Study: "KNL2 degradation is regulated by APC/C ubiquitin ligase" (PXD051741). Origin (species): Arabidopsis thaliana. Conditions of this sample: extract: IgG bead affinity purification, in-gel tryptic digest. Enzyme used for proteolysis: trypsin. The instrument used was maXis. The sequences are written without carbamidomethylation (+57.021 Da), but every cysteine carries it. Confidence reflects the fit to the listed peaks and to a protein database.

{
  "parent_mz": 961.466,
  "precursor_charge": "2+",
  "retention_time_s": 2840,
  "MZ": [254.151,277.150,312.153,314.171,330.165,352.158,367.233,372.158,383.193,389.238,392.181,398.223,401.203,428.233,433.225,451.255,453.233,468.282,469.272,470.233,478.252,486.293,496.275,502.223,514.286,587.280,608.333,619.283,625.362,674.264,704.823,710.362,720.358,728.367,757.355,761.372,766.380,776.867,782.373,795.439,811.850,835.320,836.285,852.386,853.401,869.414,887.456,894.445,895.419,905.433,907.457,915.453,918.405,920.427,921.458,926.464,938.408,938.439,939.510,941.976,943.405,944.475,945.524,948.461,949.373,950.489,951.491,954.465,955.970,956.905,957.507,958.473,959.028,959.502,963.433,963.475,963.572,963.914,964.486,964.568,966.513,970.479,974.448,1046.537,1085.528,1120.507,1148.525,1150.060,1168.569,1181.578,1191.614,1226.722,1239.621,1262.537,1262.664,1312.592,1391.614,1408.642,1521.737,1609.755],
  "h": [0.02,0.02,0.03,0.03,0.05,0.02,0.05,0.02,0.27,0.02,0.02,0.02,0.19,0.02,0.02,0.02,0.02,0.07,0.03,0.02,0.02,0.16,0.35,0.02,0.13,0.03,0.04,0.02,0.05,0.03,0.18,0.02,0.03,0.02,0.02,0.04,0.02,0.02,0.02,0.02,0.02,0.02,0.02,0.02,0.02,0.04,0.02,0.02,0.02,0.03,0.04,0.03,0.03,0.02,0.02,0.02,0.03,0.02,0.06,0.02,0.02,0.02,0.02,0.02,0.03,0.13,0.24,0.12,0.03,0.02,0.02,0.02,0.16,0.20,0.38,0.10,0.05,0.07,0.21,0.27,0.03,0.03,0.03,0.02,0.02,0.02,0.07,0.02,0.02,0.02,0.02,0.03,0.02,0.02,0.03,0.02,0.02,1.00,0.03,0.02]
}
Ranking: {"ALESIPYNEGQMEALEK": "99%"}
Modified residues: none | Calculated mass: 1920.9139 Da | Matched intensity: 42% | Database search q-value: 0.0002 | Observed mass: 1920.917 Da | Stretches of unproven order: A1-E3, P6-Y7, N8-E9, G10-Q11, M12-A14, L15-K17
Peak labels:
* 312.153 = LES-H2O internal
* 314.171 = b3
* 330.165 = LES internal
* 383.193 = b4-H2O
* 389.238 = y3
* 401.203 = b4
* 486.293 = a5
* 496.275 = b5-H2O
* 514.286 = b5
* 704.823 = y12 2+
* 720.358 = y6
* 761.372 = y13 2+
* 905.433 = y8
* 1148.525 = y10
* 1391.614 = y12-NH3
* 1408.642 = y12
* 1521.737 = y13